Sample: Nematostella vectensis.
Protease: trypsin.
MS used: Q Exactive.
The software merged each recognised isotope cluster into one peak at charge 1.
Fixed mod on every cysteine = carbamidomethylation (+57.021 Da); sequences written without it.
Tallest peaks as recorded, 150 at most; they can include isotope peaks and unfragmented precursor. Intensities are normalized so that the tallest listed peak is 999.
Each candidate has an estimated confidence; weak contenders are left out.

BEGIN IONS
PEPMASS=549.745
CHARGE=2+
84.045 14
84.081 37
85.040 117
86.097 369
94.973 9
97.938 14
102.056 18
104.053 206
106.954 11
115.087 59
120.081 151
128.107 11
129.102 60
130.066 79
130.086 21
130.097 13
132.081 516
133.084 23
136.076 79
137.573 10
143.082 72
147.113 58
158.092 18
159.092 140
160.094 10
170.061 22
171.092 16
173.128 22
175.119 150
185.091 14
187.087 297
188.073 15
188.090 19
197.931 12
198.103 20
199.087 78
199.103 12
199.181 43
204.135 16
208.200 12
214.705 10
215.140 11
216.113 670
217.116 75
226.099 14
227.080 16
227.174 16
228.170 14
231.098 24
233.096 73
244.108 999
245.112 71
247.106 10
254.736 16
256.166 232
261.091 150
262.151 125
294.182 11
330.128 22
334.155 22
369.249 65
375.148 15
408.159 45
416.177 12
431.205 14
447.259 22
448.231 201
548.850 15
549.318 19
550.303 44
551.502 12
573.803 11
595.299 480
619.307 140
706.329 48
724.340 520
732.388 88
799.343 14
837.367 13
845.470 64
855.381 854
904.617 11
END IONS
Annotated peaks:
- y1, 175.119
- y2, 262.151
- y3, 448.231
- y4, 595.299
- y5, 724.340
- y6, 855.381
- b2, 244.108
- b3, 375.148
- y1-NH3, 158.092
- y3-NH3, 431.205
- y5-H2O, 706.329
- y6-H2O, 837.367
- b2-H2O, 226.099
- a2, 216.113
- internal ME-CO, 233.096
- internal ME, 261.091
- internal FW, 334.155
- internal MEF, 408.159
- imm E-H2O, 84.045
- imm E, 102.056
- imm M, 104.053
- imm F, 120.081
- imm W, 159.092
- imm W isotope, 160.094
- a2 isotope, 217.116
- b2 isotope, 245.112
Assignment: GWMEFWSR
Conf.: 99%
Alternatives: none found
PTMs: none
Theoretical neutral mass: 1097.4753 Da
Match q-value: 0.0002
Organism: Nematostella vectensis
Residues whose order the peaks leave open: G1-W2